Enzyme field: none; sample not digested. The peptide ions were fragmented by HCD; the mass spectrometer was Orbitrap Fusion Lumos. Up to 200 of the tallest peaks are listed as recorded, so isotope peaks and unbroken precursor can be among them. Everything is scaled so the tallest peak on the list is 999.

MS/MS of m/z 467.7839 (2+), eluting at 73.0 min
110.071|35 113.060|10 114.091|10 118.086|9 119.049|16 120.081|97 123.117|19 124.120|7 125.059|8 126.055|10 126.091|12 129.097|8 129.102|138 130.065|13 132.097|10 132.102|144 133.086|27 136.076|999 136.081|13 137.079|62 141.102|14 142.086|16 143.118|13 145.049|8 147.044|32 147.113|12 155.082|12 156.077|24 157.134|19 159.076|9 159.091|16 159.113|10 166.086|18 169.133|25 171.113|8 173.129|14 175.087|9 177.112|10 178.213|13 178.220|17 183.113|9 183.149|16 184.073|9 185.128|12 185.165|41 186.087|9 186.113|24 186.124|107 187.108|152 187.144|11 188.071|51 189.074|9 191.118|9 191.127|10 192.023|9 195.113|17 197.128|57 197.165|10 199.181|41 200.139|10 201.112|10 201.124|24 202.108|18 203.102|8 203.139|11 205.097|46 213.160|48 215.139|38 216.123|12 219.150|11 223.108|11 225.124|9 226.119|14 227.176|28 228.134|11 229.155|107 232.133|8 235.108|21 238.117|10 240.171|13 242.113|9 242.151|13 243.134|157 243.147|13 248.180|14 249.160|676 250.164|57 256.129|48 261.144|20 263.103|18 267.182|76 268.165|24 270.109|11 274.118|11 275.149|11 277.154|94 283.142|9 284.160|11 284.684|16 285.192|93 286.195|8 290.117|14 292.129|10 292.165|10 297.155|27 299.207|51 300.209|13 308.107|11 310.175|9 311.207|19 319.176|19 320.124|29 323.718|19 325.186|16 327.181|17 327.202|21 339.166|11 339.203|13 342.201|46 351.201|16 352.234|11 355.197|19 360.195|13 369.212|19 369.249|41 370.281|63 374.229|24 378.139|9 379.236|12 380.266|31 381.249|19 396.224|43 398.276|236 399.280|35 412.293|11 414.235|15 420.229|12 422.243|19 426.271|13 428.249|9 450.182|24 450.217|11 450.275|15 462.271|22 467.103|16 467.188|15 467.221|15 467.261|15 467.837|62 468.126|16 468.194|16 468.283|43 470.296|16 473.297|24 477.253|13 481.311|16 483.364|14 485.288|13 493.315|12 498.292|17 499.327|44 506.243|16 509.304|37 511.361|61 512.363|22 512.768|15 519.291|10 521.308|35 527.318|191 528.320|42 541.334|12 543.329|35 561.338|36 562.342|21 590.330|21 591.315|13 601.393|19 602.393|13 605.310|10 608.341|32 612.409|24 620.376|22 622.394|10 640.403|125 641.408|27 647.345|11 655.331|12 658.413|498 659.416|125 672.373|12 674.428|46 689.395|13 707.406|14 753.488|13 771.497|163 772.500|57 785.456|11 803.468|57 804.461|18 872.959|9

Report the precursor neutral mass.
Computed: 933.553 Da. Method: (m/z − 1.00728) × 2.

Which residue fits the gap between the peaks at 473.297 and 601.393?
Measured gap 128.096 versus residue mass 128.095: a match to lysine (K).

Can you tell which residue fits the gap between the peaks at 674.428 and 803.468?
A residue mass of 129.043, that of glutamate (E), matches the observed gap of 129.040.

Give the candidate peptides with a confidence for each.
YLGKVLEL
Est. probability: 0.99
Close rivals: n/a

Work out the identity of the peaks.
136.076 imm Y | 249.160 a2 | 658.413 y6 | 398.276 LGKV internal | 771.497 y7 | 243.134 y2-H2O | 132.102 y1 | 640.403 y6-H2O | 659.416 y6 iso1 | 186.124 GK internal | 277.154 b2 | 285.192 GKV internal | 137.079 imm Y iso1 | 772.500 y7 iso1 | 250.164 a2 iso1 | 803.468 b7 | 299.207 LGK internal | 213.160 VL internal | 342.201 VLE internal | 674.428 b6 | 185.165 VL-CO internal | 561.338 b5 | 543.329 b5-H2O | 399.280 LGKV internal iso1 | 641.408 y6-H2O iso1 | 473.297 y4 | 374.229 y3 | 462.271 b4 | 562.342 b5 iso1 | 261.144 y2 | 601.393 y5 | 470.296 KVLE internal | 602.393 y5 iso1 | 300.209 LGK internal iso1 | 753.488 y7-H2O | 143.118 LG-CO internal | 785.456 b7-H2O | 114.091 y1-H2O | 171.113 LG internal | 286.195 GKV internal iso1

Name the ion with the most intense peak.
Peak at m/z 136.076, assigned imm Y: the immonium ion of tyrosine.